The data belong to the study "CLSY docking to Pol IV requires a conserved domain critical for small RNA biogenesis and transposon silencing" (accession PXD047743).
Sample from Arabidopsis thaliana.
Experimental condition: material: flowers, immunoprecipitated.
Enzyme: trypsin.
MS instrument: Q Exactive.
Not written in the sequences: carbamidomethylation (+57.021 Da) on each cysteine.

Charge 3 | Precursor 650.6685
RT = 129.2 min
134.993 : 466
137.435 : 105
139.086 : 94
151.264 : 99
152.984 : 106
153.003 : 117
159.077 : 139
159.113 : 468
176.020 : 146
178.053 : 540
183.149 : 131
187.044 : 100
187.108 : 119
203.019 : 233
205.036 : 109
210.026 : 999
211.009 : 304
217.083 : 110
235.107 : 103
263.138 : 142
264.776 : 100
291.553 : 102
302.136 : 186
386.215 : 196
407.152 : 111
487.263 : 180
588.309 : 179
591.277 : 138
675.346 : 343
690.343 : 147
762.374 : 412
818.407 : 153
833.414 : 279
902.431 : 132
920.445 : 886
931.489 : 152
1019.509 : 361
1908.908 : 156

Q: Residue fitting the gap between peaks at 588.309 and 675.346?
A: Taking the difference yields 87.037, in agreement with serine (S), residue mass 87.032.

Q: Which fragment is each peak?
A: {"y9": 920.445, "a2": 159.113, "y7": 762.374, "y10": 1019.509, "y6": 675.346, "y8": 833.414, "y3": 386.215, "b3": 302.136, "y4": 487.263, "y5": 588.309, "b8": 818.407, "b9": 931.489, "b7": 690.343, "internal SA": 159.077, "y9-H2O": 902.431, "b2": 187.108}

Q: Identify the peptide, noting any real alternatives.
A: VSDFGLAQLVSASSTTPNR (0.99)

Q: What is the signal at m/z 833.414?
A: m/z: 833.414 | Ion: y8 | Description: the last 8 residues (ASSTTPNR), charge 1+

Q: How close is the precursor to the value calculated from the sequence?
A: Taking 650.6691 as the calculated m/z, the error equals -0.9 ppm.